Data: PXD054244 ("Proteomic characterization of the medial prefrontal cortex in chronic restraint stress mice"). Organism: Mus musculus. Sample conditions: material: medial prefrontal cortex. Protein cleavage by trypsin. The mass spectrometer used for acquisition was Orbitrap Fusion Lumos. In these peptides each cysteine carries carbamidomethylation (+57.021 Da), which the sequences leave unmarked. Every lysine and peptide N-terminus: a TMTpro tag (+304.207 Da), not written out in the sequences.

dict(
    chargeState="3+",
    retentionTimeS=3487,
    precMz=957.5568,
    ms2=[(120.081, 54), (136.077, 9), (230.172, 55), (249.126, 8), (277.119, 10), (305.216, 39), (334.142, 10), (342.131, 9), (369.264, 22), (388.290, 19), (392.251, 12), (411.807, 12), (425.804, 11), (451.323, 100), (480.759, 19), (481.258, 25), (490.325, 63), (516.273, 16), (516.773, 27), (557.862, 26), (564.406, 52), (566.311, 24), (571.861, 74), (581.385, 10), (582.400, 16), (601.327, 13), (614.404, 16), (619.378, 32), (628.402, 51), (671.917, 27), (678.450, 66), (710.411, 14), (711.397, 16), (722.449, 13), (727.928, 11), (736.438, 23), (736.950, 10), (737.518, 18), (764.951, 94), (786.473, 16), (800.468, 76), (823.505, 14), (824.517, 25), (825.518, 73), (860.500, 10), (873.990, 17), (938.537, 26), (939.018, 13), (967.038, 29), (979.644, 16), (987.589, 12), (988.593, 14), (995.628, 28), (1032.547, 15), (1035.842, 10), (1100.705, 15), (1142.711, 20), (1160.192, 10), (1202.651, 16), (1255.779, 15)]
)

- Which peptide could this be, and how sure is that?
  KLEYISEGAFEGLFNLK
Match confidence: firm, 99%

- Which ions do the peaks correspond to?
  451.323 y1, 564.406 y2, 678.450 y3, 825.518 y4, 995.628 y6, 737.518 b1, 369.264 b1(2+), 425.804 b2(2+), 979.644 b3, 490.325 b3(2+), 1142.711 b4, 571.861 b4(2+), 1255.779 b5, 628.402 b5(2+), 671.917 b6(2+), 736.438 b7(2+), 764.951 b8(2+), 800.468 b9(2+), 873.990 b10(2+), 938.537 b11(2+), 967.038 b12(2+), 727.928 b7-NH3(2+), 249.126 FE-CO internal, 277.119 FE internal, 334.142 FEG internal, 120.081 Imm-F, 136.077 Imm-Y, 305.216 tag ion

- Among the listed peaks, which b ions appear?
  b1, b2, b3, b4, b5, b6, b7, b8, b9, b10, b11 and b12.

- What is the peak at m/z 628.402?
  You are looking at b5(2+) at m/z 628.402, which corresponds to the first 5 residues (KLEYI), charge 2+.